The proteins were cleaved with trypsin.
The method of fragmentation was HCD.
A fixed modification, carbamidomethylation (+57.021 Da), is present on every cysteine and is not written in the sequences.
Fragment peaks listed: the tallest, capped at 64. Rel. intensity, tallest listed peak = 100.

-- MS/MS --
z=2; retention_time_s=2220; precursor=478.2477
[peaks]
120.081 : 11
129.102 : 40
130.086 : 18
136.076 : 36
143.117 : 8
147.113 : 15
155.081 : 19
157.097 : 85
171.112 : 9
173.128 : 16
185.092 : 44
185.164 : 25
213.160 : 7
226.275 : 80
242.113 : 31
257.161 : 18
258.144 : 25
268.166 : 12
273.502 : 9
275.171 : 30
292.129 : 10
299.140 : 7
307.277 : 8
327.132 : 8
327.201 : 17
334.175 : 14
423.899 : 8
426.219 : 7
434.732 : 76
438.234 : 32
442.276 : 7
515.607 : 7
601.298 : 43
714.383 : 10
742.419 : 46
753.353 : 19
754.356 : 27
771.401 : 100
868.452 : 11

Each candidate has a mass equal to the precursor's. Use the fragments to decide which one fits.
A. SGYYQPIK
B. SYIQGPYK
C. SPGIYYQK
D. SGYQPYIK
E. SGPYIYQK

Answer: C, SPGIYYQK. Matched b and y ions by option: 3 for A, 3 for B, 10 for C, 3 for D and 7 for E.

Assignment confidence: 99%
Peak labels: 147.113 (y1); 275.171 (y2); 438.234 (y3); 601.298 (y4); 714.383 (y5); 771.401 (y6); 868.452 (y7); 434.732 (y7^2); 185.092 (b2); 242.113 (b3); 129.102 (y1-H2O); 130.086 (y1-NH3); 257.161 (y2-H2O); 258.144 (y2-NH3); 426.219 (y7-NH3^2); 157.097 (a2); 143.117 (int. GI-CO); 155.081 (int. PG); 171.112 (int. GI); 268.166 (int. PGI); 292.129 (int. YQ); 299.140 (int. YY-CO); 327.132 (int. YY); 334.175 (int. GIY); 136.076 (immonium Y)